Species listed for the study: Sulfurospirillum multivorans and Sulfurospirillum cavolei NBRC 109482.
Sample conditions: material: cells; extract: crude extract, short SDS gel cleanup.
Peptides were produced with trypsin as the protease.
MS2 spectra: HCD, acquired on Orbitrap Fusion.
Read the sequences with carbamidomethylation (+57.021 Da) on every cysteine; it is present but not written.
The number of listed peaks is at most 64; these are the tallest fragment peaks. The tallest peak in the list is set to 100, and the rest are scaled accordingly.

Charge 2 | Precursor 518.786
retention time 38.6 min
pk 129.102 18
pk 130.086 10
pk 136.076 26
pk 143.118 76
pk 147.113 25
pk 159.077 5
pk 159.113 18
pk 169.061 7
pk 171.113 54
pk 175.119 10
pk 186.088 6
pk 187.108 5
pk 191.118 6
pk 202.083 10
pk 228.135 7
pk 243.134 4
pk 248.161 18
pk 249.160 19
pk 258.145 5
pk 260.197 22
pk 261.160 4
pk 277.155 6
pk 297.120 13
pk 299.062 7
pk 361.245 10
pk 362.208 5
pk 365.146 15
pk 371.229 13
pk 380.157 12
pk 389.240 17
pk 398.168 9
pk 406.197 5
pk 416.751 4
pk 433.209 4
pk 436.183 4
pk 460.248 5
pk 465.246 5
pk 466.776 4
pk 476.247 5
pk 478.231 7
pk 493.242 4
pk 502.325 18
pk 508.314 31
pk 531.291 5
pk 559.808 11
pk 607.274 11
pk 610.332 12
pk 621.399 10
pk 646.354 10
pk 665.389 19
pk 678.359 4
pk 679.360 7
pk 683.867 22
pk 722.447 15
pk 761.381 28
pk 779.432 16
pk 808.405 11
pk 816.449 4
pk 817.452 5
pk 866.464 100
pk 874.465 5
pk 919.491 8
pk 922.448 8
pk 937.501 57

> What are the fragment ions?
147.11 y1, 260.20 y2, 389.24 y3, 502.33 y4, 665.39 y5, 779.43 y6, 866.46 y7, 937.50 y8, 171.11 b2, 258.15 b3, 129.10 y1-H2O, 130.09 y1-NH3, 371.23 y3-H2O, 919.49 y8-H2O, 460.25 y8-H2O 2+, 143.12 a2, 159.08 int. AS, 202.08 int. SN, 243.13 int. LE, 365.15 int. SNY, 406.20 int. YLE, 436.18 int. ASNY, 478.23 int. SNYL, 136.08 immonium Y

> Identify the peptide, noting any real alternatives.
VASNYLELK
Confidence: 0.99
Probable second peptide in the scan: YLDGLTAER/2 at m/z 519.27, with 175.12 y1, 277.16 b2, 476.25 y4, 646.35 y6, 761.38 y7, 874.47 y8